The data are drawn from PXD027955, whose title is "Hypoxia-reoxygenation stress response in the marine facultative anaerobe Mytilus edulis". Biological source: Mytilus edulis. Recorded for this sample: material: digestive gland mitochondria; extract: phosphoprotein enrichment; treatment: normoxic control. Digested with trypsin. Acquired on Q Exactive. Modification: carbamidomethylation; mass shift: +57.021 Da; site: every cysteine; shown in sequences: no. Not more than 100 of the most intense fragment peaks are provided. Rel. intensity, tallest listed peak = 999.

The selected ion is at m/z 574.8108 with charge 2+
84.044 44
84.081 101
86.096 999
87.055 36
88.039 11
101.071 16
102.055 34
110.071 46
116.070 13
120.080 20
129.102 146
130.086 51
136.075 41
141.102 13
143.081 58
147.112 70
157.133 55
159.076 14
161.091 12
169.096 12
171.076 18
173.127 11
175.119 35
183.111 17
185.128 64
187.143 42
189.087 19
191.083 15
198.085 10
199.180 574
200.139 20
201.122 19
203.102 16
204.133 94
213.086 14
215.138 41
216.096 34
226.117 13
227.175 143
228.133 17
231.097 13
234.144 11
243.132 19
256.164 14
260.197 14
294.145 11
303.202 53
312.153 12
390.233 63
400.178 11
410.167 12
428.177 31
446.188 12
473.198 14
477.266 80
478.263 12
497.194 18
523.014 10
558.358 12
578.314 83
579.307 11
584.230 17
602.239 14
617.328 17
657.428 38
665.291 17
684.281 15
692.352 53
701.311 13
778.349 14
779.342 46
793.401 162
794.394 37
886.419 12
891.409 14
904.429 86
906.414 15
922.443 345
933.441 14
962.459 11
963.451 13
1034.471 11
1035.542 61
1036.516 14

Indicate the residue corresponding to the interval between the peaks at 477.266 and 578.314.
Delta = 101.048; match: threonine (T) (residue mass 101.048).

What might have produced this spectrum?
IIETNTSSVGK
Probability: 99%
Lower-ranked matches: none found

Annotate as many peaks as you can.
m/z 84.044: immonium E-H2O
m/z 84.081: immonium K-NH3
m/z 86.096: immonium L/I
m/z 87.055: immonium N
m/z 102.055: immonium E
m/z 129.102: y(1)-H2O+
m/z 130.086: y(1)-NH3+
m/z 147.112: y(1)+
m/z 161.091: int. TS-CO
m/z 171.076: int. TS-H2O
m/z 189.087: int. TS
m/z 198.085: int. TN-H2O
m/z 199.180: a(2)+
m/z 203.102: int. ET-CO
m/z 204.133: y(2)+
m/z 213.086: int. ET-H2O
m/z 215.138: int. IE-CO
m/z 216.096: int. TN
m/z 227.175: b(2)+
m/z 231.097: int. ET
m/z 243.132: int. IE
m/z 303.202: y(3)+
m/z 390.233: y(4)+
m/z 446.188: int. ETNT
m/z 477.266: y(5)+
m/z 578.314: y(6)+
m/z 692.352: y(7)+
m/z 793.401: y(8)+
m/z 904.429: y(9)-H2O+
m/z 922.443: y(9)+

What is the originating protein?
Palmitoyltransferase (MEDL_36047, A0A8S3SR94), residues 49 to 59.

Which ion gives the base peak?
m/z: 86.096 | Ion: immonium L/I | Description: the immonium ion of leucine or isoleucine